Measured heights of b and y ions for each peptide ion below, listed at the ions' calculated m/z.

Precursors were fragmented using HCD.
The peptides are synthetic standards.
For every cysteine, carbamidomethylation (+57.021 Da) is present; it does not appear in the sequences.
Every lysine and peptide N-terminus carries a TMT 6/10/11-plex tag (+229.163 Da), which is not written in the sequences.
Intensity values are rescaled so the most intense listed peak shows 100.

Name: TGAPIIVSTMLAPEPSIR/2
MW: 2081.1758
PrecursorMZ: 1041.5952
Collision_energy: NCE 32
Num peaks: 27
175.1190 14 y1
288.2030 2 y2
331.2179 18 b1
388.2393 22 b2
459.2765 100 b3
472.2878 54 y4
556.3292 5 b4
601.3304 2 y5
669.4133 29 b5
698.3832 24 y6
769.4203 14 y7
782.4974 28 b6
881.5658 19 b7
968.5978 5 b8
1013.5448 7 y9
1069.6455 4 b9
1114.5925 6 y10
1200.6859 6 b10
1201.6245 19 y11
1300.6930 14 y12
1313.7700 10 b11
1384.8071 12 b12
1413.7770 12 y13
1526.8611 3 y14
1610.9025 4 b14
1623.9138 22 y15
1751.9724 4 y17

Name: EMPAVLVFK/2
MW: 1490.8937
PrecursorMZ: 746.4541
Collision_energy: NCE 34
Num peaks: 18
359.2128 79 b1
376.2757 32 y1
490.2533 100 b2
501.8311 2 y7^2
523.3442 53 y2
567.3513 4 y8^2
587.3060 5 b3
622.4125 32 y3
658.3431 21 b4
735.4966 39 y4
757.4116 35 b5
834.5651 10 y5
870.4957 25 b6
905.6022 5 y6
969.5640 20 b7
1002.6549 58 y7
1116.6324 5 b8
1133.6954 15 y8

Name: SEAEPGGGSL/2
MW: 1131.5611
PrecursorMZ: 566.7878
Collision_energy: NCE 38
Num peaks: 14
132.1019 13 y1
219.1339 16 y2
276.1554 2 y3
317.2022 4 b1
390.1983 1 y5
446.2448 15 b2
487.2511 17 y6
517.2819 28 b3
646.3245 100 b4
743.3773 3 b5
800.3987 11 b6
857.4202 10 b7
914.4417 11 b8
1001.4737 2 b9

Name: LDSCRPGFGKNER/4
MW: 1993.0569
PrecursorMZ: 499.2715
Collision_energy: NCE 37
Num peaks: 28
175.1190 36 y1
304.1616 2 y2
343.2543 10 b1
378.5470 8 y8^3
388.2348 1 y4^2
416.7455 6 y5^2
418.2045 3 y3
430.5807 2 y9^3
431.2261 25 b5^2
458.2812 53 b2
483.9243 2 y10^3
490.2798 8 y6^2
508.2632 9 b7^2
512.9349 70 y11^3
518.7905 21 y7^2
526.2938 8 b10^3
545.3132 16 b3
551.2773 8 y12^3
564.3082 13 b11^3
567.3169 100 y8^2
581.7975 2 b8^2
607.3224 32 b12^3
610.3082 1 b9^2
705.3439 8 b4
725.3828 1 y10^2
768.8987 3 y11^2
826.4122 4 y12^2
1133.6265 1 y8

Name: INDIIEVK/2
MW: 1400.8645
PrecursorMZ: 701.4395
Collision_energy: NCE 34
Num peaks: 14
343.2543 34 b1
376.2757 41 y1
457.2972 11 b2
475.3441 37 y2
572.3242 100 b3
604.3867 33 y3
685.4082 33 b4
717.4708 37 y4
798.4922 23 b5
830.5549 54 y5
927.5349 41 b6
945.5818 11 y6
1026.6033 22 b7
1059.6248 38 y7